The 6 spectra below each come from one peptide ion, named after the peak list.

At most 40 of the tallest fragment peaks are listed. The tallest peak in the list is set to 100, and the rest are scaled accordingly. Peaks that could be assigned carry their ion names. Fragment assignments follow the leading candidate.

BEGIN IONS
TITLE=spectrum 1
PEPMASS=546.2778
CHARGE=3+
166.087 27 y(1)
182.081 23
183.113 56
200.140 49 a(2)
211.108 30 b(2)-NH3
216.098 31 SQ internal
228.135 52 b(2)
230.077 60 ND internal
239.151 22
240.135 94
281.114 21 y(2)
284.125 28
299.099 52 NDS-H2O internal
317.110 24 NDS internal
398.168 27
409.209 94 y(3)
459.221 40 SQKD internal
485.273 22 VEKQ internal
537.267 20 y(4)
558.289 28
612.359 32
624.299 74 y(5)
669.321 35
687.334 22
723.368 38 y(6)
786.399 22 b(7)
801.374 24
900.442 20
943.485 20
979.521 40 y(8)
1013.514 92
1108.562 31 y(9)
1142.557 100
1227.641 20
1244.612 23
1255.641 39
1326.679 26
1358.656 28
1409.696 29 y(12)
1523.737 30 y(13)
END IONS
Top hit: INDSVEKQVSQKDF
Conf.: very strong, 99%
Modifications: none
Calculated monoisotopic mass: 1635.8104 Da
Precursor error: +0.7 ppm
Organism: Caenorhabditis elegans

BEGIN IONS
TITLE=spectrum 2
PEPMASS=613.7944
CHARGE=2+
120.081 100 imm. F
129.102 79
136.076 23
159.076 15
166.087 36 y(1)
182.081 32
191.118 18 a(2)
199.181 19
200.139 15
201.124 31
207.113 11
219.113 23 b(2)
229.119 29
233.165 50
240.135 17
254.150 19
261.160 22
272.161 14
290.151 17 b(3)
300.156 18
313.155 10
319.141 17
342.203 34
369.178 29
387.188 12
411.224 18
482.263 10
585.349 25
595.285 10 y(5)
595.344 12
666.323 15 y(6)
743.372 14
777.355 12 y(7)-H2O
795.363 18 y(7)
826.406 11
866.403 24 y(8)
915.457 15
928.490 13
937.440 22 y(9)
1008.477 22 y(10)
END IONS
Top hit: AFAAAEAASDRF
Conf.: very strong, 99%
Modifications: none
Calculated monoisotopic mass: 1225.5728 Da
Precursor error: +1.2 ppm
Organism: Caenorhabditis elegans

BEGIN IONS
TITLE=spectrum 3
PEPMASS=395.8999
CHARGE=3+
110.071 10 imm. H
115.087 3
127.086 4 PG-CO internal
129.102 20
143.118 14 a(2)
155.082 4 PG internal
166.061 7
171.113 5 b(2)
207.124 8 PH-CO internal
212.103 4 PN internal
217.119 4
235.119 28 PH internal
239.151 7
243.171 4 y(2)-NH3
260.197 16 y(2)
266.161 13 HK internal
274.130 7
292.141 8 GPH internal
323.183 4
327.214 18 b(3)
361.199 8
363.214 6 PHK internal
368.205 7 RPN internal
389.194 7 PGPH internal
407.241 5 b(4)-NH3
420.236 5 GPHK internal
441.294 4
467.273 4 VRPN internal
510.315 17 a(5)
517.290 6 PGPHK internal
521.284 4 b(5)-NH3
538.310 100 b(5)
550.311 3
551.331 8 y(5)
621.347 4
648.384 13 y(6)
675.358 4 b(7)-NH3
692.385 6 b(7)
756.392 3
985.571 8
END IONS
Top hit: AVRPNPGPHKL
Conf.: very strong, 99%
Modifications: none
Calculated monoisotopic mass: 1184.6778 Da
Precursor error: +0.0 ppm
Organism: Caenorhabditis elegans

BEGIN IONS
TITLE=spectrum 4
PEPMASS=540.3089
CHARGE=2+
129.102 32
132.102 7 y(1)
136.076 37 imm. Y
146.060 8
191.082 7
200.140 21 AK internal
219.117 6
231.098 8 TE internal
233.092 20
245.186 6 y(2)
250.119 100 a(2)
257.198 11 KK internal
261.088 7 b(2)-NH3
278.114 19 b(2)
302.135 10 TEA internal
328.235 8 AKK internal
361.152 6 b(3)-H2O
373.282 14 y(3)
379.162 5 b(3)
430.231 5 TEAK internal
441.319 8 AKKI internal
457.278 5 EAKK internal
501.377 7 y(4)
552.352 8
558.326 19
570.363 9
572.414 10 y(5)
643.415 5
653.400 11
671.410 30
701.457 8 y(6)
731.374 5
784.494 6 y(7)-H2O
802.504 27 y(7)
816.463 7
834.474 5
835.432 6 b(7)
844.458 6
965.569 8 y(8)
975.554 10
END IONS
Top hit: NYTEAKKIL
Conf.: very strong, 99%
Modifications: none
Calculated monoisotopic mass: 1078.6023 Da
Precursor error: +0.9 ppm
Organism: Caenorhabditis elegans

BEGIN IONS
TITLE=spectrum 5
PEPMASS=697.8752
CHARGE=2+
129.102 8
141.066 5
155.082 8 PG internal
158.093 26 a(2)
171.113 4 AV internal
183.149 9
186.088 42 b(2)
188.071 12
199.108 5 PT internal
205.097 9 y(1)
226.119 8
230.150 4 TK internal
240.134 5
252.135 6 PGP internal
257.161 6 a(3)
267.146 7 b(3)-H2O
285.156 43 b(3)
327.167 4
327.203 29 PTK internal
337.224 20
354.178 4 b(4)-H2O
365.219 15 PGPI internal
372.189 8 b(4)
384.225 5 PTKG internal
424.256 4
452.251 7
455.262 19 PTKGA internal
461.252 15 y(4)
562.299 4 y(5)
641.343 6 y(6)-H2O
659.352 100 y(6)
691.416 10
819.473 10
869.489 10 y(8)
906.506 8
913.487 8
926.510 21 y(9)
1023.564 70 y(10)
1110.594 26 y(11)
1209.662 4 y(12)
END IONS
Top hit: NAVSPGPIPTKGAW
Conf.: very strong, 99%
Modifications: none
Calculated monoisotopic mass: 1393.7354 Da
Precursor error: +0.3 ppm

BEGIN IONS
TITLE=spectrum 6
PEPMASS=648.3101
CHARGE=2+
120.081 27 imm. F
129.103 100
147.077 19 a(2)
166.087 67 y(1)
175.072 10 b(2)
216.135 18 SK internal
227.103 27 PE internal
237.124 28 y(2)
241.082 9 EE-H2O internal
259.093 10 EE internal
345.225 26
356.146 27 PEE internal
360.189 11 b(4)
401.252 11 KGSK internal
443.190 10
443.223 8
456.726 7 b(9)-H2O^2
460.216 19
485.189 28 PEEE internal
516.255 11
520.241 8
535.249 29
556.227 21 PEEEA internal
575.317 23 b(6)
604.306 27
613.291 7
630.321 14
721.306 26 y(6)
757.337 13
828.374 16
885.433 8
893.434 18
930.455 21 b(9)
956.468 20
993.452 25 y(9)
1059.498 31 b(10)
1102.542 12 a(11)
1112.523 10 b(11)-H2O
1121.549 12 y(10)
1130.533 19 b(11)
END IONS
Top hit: SSKGSKPEEEAF
Conf.: very strong, 99%
Modifications: none
Calculated monoisotopic mass: 1294.6041 Da
Precursor error: +1.2 ppm
Organism: Caenorhabditis elegans

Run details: Organism(s): Caenorhabditis elegans. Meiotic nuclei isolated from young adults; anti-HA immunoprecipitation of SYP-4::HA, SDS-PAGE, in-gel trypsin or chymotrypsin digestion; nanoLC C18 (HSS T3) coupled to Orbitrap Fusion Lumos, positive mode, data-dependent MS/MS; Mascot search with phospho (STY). The proteins had been digested by chymotrypsin.